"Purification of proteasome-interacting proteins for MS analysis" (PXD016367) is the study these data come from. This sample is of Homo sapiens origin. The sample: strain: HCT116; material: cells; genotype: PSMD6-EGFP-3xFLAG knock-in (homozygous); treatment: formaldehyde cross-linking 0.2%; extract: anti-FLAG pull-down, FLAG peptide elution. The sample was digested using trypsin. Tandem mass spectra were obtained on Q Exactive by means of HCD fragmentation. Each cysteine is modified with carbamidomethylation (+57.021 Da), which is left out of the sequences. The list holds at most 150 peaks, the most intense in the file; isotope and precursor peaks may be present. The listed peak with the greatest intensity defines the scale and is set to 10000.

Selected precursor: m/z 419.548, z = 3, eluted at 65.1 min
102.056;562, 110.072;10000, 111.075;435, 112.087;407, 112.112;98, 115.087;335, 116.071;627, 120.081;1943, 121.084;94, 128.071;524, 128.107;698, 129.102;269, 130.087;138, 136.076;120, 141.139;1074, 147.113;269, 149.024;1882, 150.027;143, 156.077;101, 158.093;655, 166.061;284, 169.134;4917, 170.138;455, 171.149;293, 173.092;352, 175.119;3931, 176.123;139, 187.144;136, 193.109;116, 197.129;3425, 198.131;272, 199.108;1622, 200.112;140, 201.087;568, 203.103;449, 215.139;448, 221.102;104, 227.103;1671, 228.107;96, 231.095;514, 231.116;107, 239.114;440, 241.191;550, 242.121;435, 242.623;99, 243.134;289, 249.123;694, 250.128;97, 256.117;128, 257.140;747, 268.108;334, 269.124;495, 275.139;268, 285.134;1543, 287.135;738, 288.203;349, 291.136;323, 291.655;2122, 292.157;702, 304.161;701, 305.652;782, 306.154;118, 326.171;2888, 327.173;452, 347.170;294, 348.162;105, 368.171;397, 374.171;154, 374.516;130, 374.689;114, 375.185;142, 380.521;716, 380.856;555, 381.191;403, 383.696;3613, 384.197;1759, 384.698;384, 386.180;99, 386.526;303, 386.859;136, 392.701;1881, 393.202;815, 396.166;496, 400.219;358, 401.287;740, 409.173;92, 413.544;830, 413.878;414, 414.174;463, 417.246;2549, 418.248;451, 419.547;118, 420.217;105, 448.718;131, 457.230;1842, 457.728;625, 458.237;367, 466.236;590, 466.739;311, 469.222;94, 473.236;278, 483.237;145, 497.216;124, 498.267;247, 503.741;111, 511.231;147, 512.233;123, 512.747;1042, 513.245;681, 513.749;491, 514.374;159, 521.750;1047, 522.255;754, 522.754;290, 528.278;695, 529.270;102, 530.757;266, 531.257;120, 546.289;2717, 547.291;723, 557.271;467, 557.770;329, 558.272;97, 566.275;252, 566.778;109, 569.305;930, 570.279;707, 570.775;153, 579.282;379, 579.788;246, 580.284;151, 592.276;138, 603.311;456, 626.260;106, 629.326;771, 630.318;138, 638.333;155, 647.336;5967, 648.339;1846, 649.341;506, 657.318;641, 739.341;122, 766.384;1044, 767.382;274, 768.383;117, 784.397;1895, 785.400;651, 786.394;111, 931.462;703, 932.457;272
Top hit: [Delta:H(2)C(2)]-VAEFHTELER
Estimated probability: 90%
Calculated mass: 1255.6197 Da; Protein's organism: Homo sapiens
Peak assignments: [(175.119, "y1 +R"), (304.161, "y2 +E"), (417.246, "y3 +L"), (546.289, "y4 +E"), (647.336, "y5 +T"), (784.397, "y6 +H"), (392.701, "y6^2+"), (931.462, "y7 +F"), (466.236, "y7^2+"), (530.757, "y8^2+ +E"), (566.275, "y9^2+ +A"), (197.129, "b2 +[Delta:H(2)C(2)]-VA"), (326.171, "b3 +E"), (473.236, "b4 +F"), (305.652, "b5^2+ +H"), (158.093, "y1-17"), (287.135, "y2-17"), (400.219, "y3-17"), (528.278, "y4-18"), (629.326, "y5-18"), (766.384, "y6-18"), (383.696, "y6-18^2+"), (457.230, "y7-18^2+"), (521.750, "y8-18^2+"), (557.271, "y9-18^2+"), (347.170, "b6-18^2+"), (169.134, "a2"), (413.544, "parent-18^3+"), (419.547, "parent^3+"), (173.092, "int AE-28"), (201.087, "int AE"), (215.139, "int EL-28"), (221.102, "int HT-18"), (239.114, "int HT"), (243.134, "int EL"), (257.140, "int FH-28"), (285.134, "int FH"), (368.171, "int FHT-18"), (386.180, "int FHT"), (102.056, "imm E"), (110.072, "imm H"), (112.087, "imm R-17"), (120.081, "imm F"), (111.075, "imm H isotope"), (121.084, "imm F isotope"), (170.138, "a2 isotope"), (176.123, "y1 isotope"), (198.131, "b2 isotope"), (306.154, "b5^2+ isotope"), (327.173, "b3 isotope"), (384.197, "y6-18^2+ isotope"), (384.698, "y6-18^2+ 2nd isotope"), (393.202, "y6^2+ isotope"), (413.878, "parent-18^3+ isotope"), (418.248, "y3 isotope"), (457.728, "y7-18^2+ isotope"), (466.739, "y7^2+ isotope"), (522.255, "y8-18^2+ isotope"), (522.754, "y8-18^2+ 2nd isotope"), (531.257, "y8^2+ isotope"), (547.291, "y4 isotope"), (557.770, "y9-18^2+ isotope"), (558.272, "y9-18^2+ 2nd isotope"), (566.778, "y9^2+ isotope"), (648.339, "y5 isotope"), (649.341, "y5 2nd isotope"), (767.382, "y6-18 isotope"), (768.383, "y6-18 2nd isotope"), (785.400, "y6 isotope"), (932.457, "y7 isotope")]